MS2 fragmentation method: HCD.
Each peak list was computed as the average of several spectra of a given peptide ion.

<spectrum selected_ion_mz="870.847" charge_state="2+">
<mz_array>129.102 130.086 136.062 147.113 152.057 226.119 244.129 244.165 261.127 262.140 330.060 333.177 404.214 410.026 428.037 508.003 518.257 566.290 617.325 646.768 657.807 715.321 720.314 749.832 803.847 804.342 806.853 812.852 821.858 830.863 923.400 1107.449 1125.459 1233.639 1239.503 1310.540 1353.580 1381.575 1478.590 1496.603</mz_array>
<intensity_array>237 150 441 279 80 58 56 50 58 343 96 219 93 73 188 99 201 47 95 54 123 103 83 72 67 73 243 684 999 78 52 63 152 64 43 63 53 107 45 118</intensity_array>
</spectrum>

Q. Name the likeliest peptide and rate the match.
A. GSS(+79.97)DRYFQSDNAADK, probability 0.95 / GS(+79.97)SDRYFQSDNAADK, probability 0.05
Same sequence; the site is what is uncertain.

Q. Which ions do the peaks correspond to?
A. y1 at 147.113, y2 at 262.140, y3 at 333.177, y4 at 404.214, y5 at 518.257, y7 at 720.314, y11++ at 657.807, y12++ at 715.321, y1-H2O at 129.102, y1-NH3 at 130.086, y2-H2O at 244.129, y13-H3PO4++ at 749.832, b8-H3PO4 at 923.400, b10-H3PO4 at 1125.459, b11-H3PO4 at 1239.503, b12-H3PO4 at 1310.540, b13-H3PO4 at 1381.575, b14-H3PO4 at 1496.603, precursor-H3PO4++ at 821.858

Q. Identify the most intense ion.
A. That's precursor-H3PO4++ at m/z 821.858, in other words the whole peptide after loss of phosphoric acid.

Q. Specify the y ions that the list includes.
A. y1, y2, y3, y4, y5, y7, y11 and y12.

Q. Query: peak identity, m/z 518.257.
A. The peak at m/z 518.257 is y5: the last 5 residues (NAADK), charge 1+.